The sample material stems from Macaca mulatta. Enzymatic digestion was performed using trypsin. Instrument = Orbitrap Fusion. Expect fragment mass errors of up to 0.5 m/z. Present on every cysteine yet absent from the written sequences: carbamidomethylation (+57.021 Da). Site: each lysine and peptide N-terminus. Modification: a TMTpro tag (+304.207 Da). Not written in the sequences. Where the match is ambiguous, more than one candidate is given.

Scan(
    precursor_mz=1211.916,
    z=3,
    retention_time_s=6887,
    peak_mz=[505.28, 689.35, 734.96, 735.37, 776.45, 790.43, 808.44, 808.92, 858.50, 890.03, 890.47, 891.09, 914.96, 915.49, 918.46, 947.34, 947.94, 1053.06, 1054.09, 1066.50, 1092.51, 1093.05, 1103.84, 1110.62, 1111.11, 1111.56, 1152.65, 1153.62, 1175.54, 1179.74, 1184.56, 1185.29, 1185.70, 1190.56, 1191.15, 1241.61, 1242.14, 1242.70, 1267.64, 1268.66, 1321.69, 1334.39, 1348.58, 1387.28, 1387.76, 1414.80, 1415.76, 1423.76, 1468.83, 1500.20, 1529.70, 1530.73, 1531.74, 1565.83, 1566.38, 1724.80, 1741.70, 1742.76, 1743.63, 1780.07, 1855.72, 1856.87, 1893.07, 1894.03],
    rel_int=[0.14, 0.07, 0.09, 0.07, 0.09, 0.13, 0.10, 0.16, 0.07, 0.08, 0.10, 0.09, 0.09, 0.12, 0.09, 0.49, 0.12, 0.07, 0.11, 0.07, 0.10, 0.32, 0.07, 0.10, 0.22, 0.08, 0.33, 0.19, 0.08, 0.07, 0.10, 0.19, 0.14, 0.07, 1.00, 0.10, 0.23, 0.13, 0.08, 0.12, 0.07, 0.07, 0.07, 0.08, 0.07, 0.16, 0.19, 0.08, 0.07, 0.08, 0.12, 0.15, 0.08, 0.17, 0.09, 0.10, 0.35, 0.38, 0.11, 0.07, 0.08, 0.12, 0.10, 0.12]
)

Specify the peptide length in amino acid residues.
Its length is 27 residues.

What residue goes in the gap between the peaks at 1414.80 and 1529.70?
Observed difference: 114.90. Matching residue: aspartate (D). Residue mass: 115.03.

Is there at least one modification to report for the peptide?
Yes: oxidation on M6.

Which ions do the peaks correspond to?
947.34 → b12++
1742.76 → y15 isotope
1741.70 → y15
1152.65 → y10
1415.76 → y23++
1153.62 → y10 isotope
808.92 → b10++
1414.80 → y12
505.28 → y4
790.43 → y7
915.49 → b5-H2O
1268.66 → y21-H2O++
1529.70 → y13
1894.03 → b12 isotope
1184.56 → b16++
1110.62 → b15++
1724.80 → y15-NH3
1893.07 → b12
1241.61 → b17++
734.96 → b9++
918.46 → y8
1267.64 → y11
1855.72 → y16
1500.20 → b22-NH3++ or b22-H2O++
890.03 → b11++
689.35 → y6
1053.06 → b14++
1468.83 → b9
1190.56 → b7-H2O
1321.69 → b8

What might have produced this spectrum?
  RFPVEM(+15.99)QIFFYNPDDFDSFQTAISENR - 0.99

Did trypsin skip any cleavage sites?
Uncut after R1; total 1.